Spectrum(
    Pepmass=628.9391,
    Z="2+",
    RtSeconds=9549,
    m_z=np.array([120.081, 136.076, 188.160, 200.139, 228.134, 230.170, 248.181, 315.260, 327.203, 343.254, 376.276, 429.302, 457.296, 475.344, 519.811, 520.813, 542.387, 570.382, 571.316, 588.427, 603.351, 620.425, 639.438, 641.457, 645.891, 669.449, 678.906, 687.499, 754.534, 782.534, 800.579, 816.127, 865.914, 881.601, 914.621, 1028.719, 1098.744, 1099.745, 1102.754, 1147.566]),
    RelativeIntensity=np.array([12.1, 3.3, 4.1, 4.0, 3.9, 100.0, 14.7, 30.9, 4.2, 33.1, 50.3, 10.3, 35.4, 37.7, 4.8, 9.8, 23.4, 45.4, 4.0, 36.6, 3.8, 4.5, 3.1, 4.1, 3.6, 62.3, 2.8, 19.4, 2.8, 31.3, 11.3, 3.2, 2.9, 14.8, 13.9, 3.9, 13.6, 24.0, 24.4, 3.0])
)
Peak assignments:
int. NL-CO: 200.139
int. NL: 228.134
intact tag: 230.170
a1: 315.260
int. NLV: 327.203
b1: 343.254
y1: 376.276
a2: 429.302
b2: 457.296
y2: 475.344
a3: 542.387
b3: 570.382
y3: 588.427
precursor-NH3^2: 620.425
a4: 641.457
b4: 669.449
y4: 687.499
a5: 754.534
b5: 782.534
y5: 800.579
b6: 881.601
y6: 914.621
What it could be:
1. [TMT6plex]-LNLVIVK[TMT6plex] (confidence 0.99)
Modified residues: a TMT 6/10/11-plex tag on the N-terminus and a TMT 6/10/11-plex tag on K7; Chemical formula: C54[13C]8H111N11[15N]2O13; Calculated mass: 1255.8633 Da; Precursor mass error: +0.2 ppm; Explained intensity: 80%; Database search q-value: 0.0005; Protein match: Small ribosomal subunit protein eS6 (RPS6, P62753); Residues: 109-115; Measured neutral mass: 1255.864 Da; Cleavage: one end was not made by the enzyme

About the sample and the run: Biological source: Homo sapiens. Protease for the digest: trypsin. The instrument in this experiment was Q Exactive; ions were fragmented by HCD.